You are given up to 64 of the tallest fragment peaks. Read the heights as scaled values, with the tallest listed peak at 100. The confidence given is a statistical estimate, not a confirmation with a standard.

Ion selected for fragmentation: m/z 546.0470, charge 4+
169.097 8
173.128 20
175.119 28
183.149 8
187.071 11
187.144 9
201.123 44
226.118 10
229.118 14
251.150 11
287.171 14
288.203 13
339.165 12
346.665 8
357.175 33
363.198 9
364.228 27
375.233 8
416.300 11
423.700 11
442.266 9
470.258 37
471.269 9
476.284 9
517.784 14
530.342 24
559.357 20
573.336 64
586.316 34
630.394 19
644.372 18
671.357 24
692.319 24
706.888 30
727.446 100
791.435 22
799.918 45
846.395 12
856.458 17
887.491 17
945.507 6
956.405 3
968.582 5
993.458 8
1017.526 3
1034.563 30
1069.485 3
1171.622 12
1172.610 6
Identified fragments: [(175.119, "y1 +R"), (288.203, "y2 +L"), (416.300, "y3 +K"), (530.342, "y4 +N"), (887.491, "y7 +DEL"), (1034.563, "y8 +F"), (517.784, "y8++"), (1171.622, "y9 +H"), (586.316, "y9++"), (671.357, "y11++ +GL"), (706.888, "y12++ +A"), (799.918, "y14++ +GE"), (856.458, "y15++ +L"), (357.175, "b3 +(ac)-AKD"), (470.258, "b4 +I"), (1017.526, "y8-NH3"), (339.165, "b3-H2O"), (442.266, "a4"), (187.071, "int GE"), (229.118, "int DI"), (251.150, "int LH")]
Peptide: (ac)-AKDILGEAGLHFDELNKLR
Match confidence: very high
Other contenders: n/a
Formula: C97H157N27O30 | Theoretical neutral mass: 2180.1590 Da | Intensity explained: 46% | Bonds covered: 12 of 18 | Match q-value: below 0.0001 | Species: Mus musculus | Precursor neutral mass: 2180.159 Da
Looks chimeric with: SLEQNVQLPAALLSR, charge 3, m/z 546.98; its peaks: b2 201.123, y3 375.233, y5 559.357, y6 630.394, y7 727.446, y9 968.582

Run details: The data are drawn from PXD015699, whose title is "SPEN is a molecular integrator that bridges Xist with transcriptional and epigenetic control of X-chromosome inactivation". Biological source: Mus musculus. Sample details: material: nuclear extract; extract: GFP-trap immunoprecipitate. Proteins were digested with trypsin. Acquisition details: instrument Q Exactive HF-X, fragmentation HCD.